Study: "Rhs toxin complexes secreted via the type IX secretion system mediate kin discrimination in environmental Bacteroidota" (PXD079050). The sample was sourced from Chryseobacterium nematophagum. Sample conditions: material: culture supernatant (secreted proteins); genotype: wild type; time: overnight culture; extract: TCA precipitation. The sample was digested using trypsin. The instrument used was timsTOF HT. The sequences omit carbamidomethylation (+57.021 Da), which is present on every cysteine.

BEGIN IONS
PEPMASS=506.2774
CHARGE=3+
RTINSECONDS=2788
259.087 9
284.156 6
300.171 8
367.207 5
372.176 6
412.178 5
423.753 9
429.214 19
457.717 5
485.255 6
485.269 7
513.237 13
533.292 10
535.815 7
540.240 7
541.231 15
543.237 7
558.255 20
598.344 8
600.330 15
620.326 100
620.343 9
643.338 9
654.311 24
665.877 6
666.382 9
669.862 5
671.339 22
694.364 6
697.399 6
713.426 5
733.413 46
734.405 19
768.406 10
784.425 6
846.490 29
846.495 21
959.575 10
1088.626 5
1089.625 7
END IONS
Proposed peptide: WLEEIILSEEKK
Match probability: 99%
Calculated mass: 1515.8185 Da
Error: -5.3 ppm
Bonds covered: 8 of 11
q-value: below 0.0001
Protein's organism: Chryseobacterium nematophagum
Neutral mass: 1515.810 Da
Assignments:
y5	620.326
y6	733.413
b5	671.339
y7	846.495
b4	558.255
b3	429.214
y10-H2O 2+	600.330
y4	533.292
y8	959.575
y11 2+ M+1	666.382
y7 2+	423.753
b2	300.171
y9-H2O 2+	535.815
b4-H2O	540.240
int(LEE)	372.176
b6	784.425
y11 2+	665.877
y6 2+	367.207
y9	1088.626